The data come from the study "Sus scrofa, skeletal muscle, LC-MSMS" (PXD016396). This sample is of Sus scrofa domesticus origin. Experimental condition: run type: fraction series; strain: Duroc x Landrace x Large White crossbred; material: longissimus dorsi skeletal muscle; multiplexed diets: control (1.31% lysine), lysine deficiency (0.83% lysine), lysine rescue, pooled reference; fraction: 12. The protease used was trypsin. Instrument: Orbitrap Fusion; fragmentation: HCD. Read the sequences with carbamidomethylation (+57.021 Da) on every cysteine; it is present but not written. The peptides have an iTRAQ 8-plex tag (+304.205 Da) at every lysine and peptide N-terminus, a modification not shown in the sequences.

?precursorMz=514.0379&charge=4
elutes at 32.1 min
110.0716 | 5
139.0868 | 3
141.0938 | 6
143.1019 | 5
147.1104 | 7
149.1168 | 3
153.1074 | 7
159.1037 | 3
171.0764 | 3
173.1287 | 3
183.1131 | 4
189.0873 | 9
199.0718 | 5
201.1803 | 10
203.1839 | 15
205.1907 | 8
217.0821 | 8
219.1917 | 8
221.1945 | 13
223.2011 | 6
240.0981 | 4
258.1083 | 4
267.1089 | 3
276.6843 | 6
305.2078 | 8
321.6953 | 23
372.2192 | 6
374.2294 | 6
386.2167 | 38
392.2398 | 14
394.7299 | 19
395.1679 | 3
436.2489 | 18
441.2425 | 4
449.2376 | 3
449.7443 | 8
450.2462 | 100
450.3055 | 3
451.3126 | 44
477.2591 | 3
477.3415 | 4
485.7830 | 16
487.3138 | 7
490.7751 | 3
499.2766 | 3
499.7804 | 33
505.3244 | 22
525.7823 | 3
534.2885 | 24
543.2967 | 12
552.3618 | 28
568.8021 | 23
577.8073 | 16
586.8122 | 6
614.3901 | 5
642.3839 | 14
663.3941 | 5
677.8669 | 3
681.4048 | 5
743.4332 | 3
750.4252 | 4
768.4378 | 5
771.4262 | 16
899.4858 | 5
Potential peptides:
- SIHEQVSSISETK (confidence 0.99)
Share of listed intensity explained: 68%; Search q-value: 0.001
Assigned peaks:
- imm H, 110.0716
- int. SE-CO, 189.0873
- int. SE-H2O, 199.0718
- int. SE, 217.0821
- int. EQ-H2O, 240.0981
- int. EQ, 258.1083
- int. HE, 267.1089
- y2++, 276.6843
- b3++, 321.6953
- b4++, 386.2167
- b1, 392.2398
- int. HEQ, 395.1679
- b5-H2O++, 441.2425
- b5++, 450.2462
- y1, 451.3126
- b2-H2O, 487.3138
- b6-H2O++, 490.7751
- b6++, 499.7804
- b2, 505.3244
- b7-H2O++, 534.2885
- b7++, 543.2967
- y2, 552.3618
- b8-H2O++, 577.8073
- b8++, 586.8122
- a3, 614.3901
- b3, 642.3839
- y3-H2O, 663.3941
- b10-H2O++, 677.8669
- y3, 681.4048
- a4, 743.4332
- y4-H2O, 750.4252
- y4, 768.4378
- b4, 771.4262
- b5, 899.4858